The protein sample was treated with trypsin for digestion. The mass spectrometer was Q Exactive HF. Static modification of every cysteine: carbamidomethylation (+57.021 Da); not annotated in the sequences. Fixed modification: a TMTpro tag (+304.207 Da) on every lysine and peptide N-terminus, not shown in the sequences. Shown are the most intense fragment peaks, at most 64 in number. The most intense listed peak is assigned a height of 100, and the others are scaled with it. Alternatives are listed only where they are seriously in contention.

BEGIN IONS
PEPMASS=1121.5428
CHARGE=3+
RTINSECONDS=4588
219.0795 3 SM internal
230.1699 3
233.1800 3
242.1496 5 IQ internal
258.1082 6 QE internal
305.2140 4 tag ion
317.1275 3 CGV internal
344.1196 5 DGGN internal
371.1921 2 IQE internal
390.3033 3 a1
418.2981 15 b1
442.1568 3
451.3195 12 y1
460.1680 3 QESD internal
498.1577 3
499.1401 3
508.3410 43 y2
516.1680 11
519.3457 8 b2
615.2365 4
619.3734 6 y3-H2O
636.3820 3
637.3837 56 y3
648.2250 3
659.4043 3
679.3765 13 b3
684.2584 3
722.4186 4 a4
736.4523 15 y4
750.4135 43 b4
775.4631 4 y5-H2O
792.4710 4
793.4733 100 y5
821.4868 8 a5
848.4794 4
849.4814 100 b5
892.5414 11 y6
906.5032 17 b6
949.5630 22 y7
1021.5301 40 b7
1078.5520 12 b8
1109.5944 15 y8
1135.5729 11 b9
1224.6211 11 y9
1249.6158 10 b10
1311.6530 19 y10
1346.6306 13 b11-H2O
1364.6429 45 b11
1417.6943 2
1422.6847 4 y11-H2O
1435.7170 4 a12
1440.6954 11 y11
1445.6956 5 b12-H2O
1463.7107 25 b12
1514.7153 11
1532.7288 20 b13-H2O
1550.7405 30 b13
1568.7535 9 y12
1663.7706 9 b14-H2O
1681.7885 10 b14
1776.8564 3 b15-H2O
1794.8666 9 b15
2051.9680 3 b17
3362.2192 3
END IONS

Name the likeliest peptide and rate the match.
LTCAVGDGGNDVSMIQESDCGVGVEGK, probability 0.99

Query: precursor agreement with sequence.
Compared with the calculated m/z (1121.5435), the error amounts to -0.6 ppm.

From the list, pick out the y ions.
y1, y2, y3, y4, y5, y6, y7, y8, y9, y10, y11 and y12.